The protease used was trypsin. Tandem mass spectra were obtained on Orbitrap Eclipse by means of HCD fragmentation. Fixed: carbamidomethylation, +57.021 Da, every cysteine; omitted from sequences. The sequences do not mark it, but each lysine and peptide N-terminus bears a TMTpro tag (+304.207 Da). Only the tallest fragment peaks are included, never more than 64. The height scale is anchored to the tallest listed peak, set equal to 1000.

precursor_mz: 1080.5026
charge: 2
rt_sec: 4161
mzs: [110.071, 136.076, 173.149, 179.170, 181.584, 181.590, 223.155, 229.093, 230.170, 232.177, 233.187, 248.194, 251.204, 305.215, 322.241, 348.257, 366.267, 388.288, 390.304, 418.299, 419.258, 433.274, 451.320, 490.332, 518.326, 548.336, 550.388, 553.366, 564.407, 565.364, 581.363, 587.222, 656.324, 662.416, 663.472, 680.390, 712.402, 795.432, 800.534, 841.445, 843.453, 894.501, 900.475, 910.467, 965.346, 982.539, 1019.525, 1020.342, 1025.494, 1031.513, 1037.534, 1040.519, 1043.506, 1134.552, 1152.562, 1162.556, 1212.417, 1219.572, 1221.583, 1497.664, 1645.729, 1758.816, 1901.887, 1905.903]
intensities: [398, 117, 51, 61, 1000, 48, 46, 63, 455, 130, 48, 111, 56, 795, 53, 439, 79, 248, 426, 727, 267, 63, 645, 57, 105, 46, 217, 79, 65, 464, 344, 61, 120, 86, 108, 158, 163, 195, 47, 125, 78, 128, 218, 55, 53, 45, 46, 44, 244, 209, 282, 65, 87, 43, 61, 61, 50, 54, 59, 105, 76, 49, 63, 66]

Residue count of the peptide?
It has 12 residues.

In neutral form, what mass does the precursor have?
2158.991 Da, where the mass equals 2 times (m/z − 1.00728).

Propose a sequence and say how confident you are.
IYMES[Phospho]DHGYDNK, probability 99%

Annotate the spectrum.
y1 = 451.320, y2 = 565.364, y3 = 680.390, y4 = 843.453, y5 = 900.475, y6 = 1037.534, y7 = 1152.562, b1 = 418.299, b2 = 581.363, b3 = 712.402, b4 = 841.445, y2-17 = 548.336, y6-18 = 1019.525, y7-18 = 1134.552, y8-98 = 1221.583, b5-98 = 910.467, b6-98 = 1025.494, b7-98 = 1162.556, b8-98 = 1219.572, b10-98 = 1497.664, a1 = 390.304, a2 = 553.366, p-98(2+) = 1031.513, imm(H) = 110.071, imm(Y) = 136.076, cleaved tag = 305.215